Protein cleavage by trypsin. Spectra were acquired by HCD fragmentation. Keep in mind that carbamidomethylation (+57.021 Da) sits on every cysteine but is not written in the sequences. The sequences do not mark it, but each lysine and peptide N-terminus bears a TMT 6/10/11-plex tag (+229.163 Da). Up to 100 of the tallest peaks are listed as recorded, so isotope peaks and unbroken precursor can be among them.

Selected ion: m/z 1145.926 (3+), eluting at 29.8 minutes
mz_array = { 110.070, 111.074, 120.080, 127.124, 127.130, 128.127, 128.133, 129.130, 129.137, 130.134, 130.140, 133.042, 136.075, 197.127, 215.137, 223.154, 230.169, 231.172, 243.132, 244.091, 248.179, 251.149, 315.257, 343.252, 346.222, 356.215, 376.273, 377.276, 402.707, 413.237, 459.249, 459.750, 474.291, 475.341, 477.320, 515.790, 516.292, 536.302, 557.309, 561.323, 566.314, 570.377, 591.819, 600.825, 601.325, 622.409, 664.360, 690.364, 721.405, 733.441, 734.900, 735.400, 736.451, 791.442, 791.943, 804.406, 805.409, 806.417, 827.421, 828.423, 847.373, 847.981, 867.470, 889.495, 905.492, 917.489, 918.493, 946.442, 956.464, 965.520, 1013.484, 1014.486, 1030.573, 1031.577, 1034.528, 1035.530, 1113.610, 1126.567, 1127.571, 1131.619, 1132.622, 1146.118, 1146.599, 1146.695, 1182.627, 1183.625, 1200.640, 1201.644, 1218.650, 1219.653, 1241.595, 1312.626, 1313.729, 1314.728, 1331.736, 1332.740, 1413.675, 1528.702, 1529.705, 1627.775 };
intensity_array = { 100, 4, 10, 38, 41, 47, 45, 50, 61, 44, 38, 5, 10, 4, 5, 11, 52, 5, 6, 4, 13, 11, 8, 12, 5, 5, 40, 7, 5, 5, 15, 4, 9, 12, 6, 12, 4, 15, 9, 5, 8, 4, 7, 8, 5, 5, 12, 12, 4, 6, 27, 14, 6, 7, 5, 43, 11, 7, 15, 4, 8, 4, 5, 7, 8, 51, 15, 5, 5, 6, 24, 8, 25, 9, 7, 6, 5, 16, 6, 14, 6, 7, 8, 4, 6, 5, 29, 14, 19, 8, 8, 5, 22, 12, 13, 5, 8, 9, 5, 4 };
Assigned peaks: y1 = 376.273, y2 = 536.302, y3 = 664.360, y4 = 827.421, y5 = 956.464, y6 = 1013.484, y7 = 1126.567, y8 = 1241.595, y9 = 1312.626, y10 = 1413.675, y11 = 1528.702, y12 = 1627.775, b1 = 343.252, b2 = 474.291, b3 = 561.323, b4 = 690.364, b5 = 804.406, b6 = 917.489, b7 = 1030.573, b8 = 1131.619, b9 = 1218.650, b10 = 1331.736, b11²⁺ = 734.900, b12²⁺ = 791.442, b13²⁺ = 847.981, b8-H2O = 1113.610, b9-H2O = 1200.640, b10-H2O = 1313.729, a1 = 315.257, a6 = 889.495, int. LT-H2O = 197.127, int. LT = 215.137, int. IH-CO = 223.154, int. EN = 244.091, int. IH = 251.149, imm. H = 110.070, imm. C(cam) = 133.042, imm. Y = 136.075, tag ion = 230.169, reporter ion = 127.124, reporter ion = 127.130, reporter ion = 128.127, reporter ion = 128.133, reporter ion = 129.130, reporter ion = 129.137, reporter ion = 130.134, reporter ion = 130.140, imm. H M+1 = 111.074, tag ion M+1 = 231.172, y1 M+1 = 377.276, b11²⁺ M+1 = 735.400, b12²⁺ M+1 = 791.943, b5 M+1 = 805.409, b5 M+2 = 806.417, y4 M+1 = 828.423, b6 M+1 = 918.493, y6 M+1 = 1014.486, b7 M+1 = 1031.577, y7 M+1 = 1127.571, b8 M+1 = 1132.622, b9-H2O M+1 = 1201.644, b9 M+1 = 1219.653, b10-H2O M+1 = 1314.728, b10 M+1 = 1332.740, y11 M+1 = 1529.705
Assignment: IMSENLLTSIHILNVDTADIGEYQCK (99%)
Mods: only the fixed ones | Theoretical neutral mass: 3434.7831 Da | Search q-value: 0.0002 | Order not shown by the fragments: none